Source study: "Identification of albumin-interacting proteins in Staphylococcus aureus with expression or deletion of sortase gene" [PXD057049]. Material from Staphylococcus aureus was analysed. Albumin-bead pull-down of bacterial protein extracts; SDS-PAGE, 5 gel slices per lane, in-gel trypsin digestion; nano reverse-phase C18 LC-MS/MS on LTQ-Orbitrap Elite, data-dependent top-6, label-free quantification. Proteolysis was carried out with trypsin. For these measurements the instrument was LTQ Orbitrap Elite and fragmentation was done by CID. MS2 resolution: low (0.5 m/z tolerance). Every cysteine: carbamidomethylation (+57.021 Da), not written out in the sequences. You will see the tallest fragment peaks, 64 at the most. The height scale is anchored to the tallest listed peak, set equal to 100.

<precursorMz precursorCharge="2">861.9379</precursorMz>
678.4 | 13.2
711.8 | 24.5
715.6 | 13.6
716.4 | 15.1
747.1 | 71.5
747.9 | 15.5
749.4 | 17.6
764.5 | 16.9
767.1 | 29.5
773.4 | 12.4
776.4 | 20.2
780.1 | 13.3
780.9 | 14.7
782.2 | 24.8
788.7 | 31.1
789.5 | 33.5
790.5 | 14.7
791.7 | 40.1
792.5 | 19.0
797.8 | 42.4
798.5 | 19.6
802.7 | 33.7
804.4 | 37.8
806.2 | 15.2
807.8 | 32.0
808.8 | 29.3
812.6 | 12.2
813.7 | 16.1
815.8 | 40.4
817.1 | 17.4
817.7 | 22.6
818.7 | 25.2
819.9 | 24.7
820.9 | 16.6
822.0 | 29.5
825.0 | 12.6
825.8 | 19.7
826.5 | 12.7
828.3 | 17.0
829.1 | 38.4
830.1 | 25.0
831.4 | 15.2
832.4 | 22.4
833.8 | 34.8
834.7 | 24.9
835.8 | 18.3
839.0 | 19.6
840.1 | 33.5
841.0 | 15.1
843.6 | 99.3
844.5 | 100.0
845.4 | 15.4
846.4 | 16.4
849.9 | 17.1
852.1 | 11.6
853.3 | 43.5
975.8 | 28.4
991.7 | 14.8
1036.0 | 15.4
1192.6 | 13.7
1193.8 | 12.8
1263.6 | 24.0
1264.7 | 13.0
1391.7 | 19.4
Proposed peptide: TETREVEEAFAKGQK [99%]
Modifications: none | Elemental formula: C73H119N21O27 | Theoretical neutral mass: 1721.8584 Da | Intensity explained: 15% | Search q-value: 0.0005 | Protein match: Adenylosuccinate lyase (purB, Q99SX9) | Location: 246-260 | Organism: Staphylococcus aureus | Neutral mass: 1721.861 Da
Annotation: 678.4 y6, 716.4 b6, 747.1 y13++, 749.4 y7, 828.3 b7-NH3, 853.3 prec-H2O++, 1192.6 b10, 1263.6 b11, 1264.7 b11 13C, 1391.7 y12 or b12